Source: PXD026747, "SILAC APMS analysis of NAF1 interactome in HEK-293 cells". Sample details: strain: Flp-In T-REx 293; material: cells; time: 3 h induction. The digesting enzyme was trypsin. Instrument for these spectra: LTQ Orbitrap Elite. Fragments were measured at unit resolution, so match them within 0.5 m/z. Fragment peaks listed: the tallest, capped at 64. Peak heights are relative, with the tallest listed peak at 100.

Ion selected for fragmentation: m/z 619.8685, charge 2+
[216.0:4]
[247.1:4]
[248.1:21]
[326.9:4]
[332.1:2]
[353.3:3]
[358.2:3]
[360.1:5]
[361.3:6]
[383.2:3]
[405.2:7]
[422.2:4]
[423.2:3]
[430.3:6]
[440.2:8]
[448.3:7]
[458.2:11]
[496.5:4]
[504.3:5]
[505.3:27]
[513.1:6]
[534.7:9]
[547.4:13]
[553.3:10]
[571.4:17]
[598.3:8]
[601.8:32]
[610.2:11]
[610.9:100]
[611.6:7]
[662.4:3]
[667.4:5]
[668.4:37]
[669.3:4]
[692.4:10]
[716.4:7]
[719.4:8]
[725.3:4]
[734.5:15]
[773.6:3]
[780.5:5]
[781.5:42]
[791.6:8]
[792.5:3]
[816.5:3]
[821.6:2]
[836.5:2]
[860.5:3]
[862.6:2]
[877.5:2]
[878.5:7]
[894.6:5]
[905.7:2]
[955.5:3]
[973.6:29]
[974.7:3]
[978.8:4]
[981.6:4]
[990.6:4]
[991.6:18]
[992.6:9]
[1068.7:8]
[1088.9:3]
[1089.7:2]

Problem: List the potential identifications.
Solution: GLSSLLYGSIPK[+4.0251]
Probability correct: 0.99
Other possibilities: none

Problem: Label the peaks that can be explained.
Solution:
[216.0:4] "unassigned"
[247.1:4] "unassigned"
[248.1:21] "y2"
[326.9:4] "unassigned"
[332.1:2] "unassigned"
[353.3:3] "unassigned"
[358.2:3] "unassigned"
[360.1:5] "unassigned"
[361.3:6] "y3"
[383.2:3] "unassigned"
[405.2:7] "unassigned"
[422.2:4] "unassigned"
[423.2:3] "unassigned"
[430.3:6] "unassigned"
[440.2:8] "b5-H2O"
[448.3:7] "y4"
[458.2:11] "b5"
[496.5:4] "unassigned"
[504.3:5] "unassigned"
[505.3:27] "y5"
[513.1:6] "unassigned"
[534.7:9] "y10++"
[547.4:13] "unassigned"
[553.3:10] "b6-H2O"
[571.4:17] "b6"
[598.3:8] "unassigned"
[601.8:32] "unassigned"
[610.2:11] "unassigned"
[610.9:100] "p-H2O++"
[611.6:7] "unassigned"
[662.4:3] "unassigned"
[667.4:5] "unassigned"
[668.4:37] "y6"
[669.3:4] "y6 isotope"
[692.4:10] "unassigned"
[716.4:7] "b7-H2O"
[719.4:8] "unassigned"
[725.3:4] "unassigned"
[734.5:15] "b7"
[773.6:3] "b8-H2O"
[780.5:5] "unassigned"
[781.5:42] "y7"
[791.6:8] "b8"
[792.5:3] "b8 isotope"
[816.5:3] "unassigned"
[821.6:2] "unassigned"
[836.5:2] "unassigned"
[860.5:3] "b9-H2O"
[862.6:2] "unassigned"
[877.5:2] "unassigned"
[878.5:7] "b9"
[894.6:5] "y8"
[905.7:2] "unassigned"
[955.5:3] "unassigned"
[973.6:29] "b10-H2O"
[974.7:3] "b10-H2O isotope"
[978.8:4] "unassigned"
[981.6:4] "y9"
[990.6:4] "unassigned"
[991.6:18] "b10"
[992.6:9] "b10 isotope"
[1068.7:8] "y10"
[1088.9:3] "unassigned"
[1089.7:2] "unassigned"

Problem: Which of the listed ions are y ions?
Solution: y2, y3, y4, y5, y6, y7, y8, y9 and y10.

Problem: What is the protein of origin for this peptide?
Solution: Tricarboxylate transport protein, mitochondrial (SLC25A1, P53007), residues 86 to 97.

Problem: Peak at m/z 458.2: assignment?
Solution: m/z: 458.2 | Ion: b5 | Description: the first 5 residues (GLSSL), charge 1+

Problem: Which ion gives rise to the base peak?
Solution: Peak at m/z 610.9, assigned p-H2O++: the whole peptide after loss of water.